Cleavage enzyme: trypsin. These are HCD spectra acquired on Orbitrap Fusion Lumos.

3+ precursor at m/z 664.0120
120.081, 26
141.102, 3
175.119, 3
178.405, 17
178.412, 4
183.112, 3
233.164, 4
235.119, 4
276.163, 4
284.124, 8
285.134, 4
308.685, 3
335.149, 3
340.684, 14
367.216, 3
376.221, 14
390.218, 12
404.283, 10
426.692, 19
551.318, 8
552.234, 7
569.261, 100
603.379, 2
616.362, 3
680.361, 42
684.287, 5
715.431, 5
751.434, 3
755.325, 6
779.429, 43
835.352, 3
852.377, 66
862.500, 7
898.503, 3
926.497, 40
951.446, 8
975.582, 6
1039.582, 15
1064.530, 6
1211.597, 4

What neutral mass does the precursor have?
A neutral mass of 1989.014 Da follows from (m/z − 1.00728) × 3.

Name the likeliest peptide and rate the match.
[TMTpro]-VM[Oxidation]EVFLVPADPHC[Carbamidomethyl]R [99%]

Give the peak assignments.
120.08: F immonium, 175.12: y1, 235.12: internal-PH, 284.12: internal-PAD, 285.13: y4^2+, 335.15: y2, 404.28: b1, 426.69: y7^2+, 551.32: b2, 552.23: y4-17, 569.26: y4, 616.36: b3-64, 680.36: b3, 684.29: y5, 715.43: b4-64, 751.43: a4, 755.33: y6, 779.43: b4, 835.35: y7-17, 852.38: y7, 862.50: b5-64, 898.50: a5, 926.50: b5, 951.45: y8, 975.58: b6-64, 1039.58: b6, 1064.53: y9, 1211.60: y10

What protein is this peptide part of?
Ubiquitin carboxyl-terminal hydrolase 4 (USP4, Q13107), residues 488 to 501.

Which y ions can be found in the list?
y1, y2, y4, y5, y6, y7, y8, y9 and y10.